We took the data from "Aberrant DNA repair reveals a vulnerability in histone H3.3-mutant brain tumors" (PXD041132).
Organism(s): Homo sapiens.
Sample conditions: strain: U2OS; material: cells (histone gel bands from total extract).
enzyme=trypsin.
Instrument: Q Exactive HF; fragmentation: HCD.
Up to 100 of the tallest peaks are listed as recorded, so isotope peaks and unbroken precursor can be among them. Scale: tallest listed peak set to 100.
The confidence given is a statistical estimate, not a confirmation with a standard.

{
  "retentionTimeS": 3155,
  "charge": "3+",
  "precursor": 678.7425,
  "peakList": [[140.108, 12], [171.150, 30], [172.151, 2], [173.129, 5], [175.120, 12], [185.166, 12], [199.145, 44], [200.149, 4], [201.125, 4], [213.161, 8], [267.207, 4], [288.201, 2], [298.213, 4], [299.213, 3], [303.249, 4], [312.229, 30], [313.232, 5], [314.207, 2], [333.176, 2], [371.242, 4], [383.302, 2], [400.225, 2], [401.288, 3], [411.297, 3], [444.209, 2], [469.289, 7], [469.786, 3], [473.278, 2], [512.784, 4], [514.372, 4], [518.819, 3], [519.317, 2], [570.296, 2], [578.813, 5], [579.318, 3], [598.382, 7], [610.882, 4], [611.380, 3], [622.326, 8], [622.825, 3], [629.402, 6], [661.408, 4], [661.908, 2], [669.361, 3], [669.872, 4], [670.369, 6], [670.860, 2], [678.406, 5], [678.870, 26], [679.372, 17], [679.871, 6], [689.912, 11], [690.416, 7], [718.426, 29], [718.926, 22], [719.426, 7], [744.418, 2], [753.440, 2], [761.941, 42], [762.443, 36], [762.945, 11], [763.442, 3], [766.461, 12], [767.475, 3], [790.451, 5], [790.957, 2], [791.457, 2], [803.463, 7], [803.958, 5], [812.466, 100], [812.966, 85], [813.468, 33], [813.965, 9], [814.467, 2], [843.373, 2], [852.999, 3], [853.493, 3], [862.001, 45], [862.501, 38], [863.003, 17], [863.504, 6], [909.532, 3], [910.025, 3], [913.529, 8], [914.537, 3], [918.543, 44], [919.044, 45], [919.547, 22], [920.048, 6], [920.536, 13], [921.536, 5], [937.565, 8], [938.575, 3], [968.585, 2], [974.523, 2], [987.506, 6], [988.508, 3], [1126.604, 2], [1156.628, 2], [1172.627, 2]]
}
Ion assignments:
y1 +R: 175.120
y3 +PV: 371.242
y5 +AR: 598.382
y8 +PLE: 937.565
y8(2+): 469.289
y9(2+) +V: 518.819
y10(2+) +K(prop): 610.882
y11(2+) +T: 661.408
y12(2+) +G: 689.912
y13(2+) +G: 718.426
y14(2+) +S: 761.941
y15(2+) +T: 812.466
y16(2+) +V: 862.001
y17(2+) +L: 918.543
b2 +VV: 199.145
b3 +L: 312.229
b4 +V: 411.297
y8-NH3: 920.536
y15-H2O(2+): 803.463
y16-H2O(2+): 852.999
y17-H2O(2+): 909.532
a2: 171.150
a4: 383.302
VT-CO internal: 173.129
VL-CO internal: 185.166
VT internal: 201.125
VL internal: 213.161
LVT internal: 314.207
a2+i: 172.151
b2+i: 200.149
b3+i: 313.232
y9(2+)+i: 519.317
y10(2+)+i: 611.380
y11(2+)+i: 661.908
y12(2+)+i: 690.416
y13(2+)+i: 718.926
y13(2+)+2i: 719.426
y14(2+)+i: 762.443
y14(2+)+2i: 762.945
y14(2+)+3i: 763.442
y15-H2O(2+)+i: 803.958
y15(2+)+i: 812.966
y15(2+)+2i: 813.468
y15(2+)+3i: 813.965
y16-H2O(2+)+i: 853.493
y16(2+)+i: 862.501
y16(2+)+2i: 863.003
y16(2+)+3i: 863.504
y17(2+)+i: 919.044
y17(2+)+2i: 919.547
y17(2+)+3i: 920.048
y8-NH3+i: 921.536
y8+i: 938.575
Peptide call: VVLVTSGGTK(prop)VPLEARPVR, 90%
Chemical formula: C91H160N26O26
Precursor error: +2.9 ppm
Bonds covered: 13 of 18
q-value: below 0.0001
Species: Homo sapiens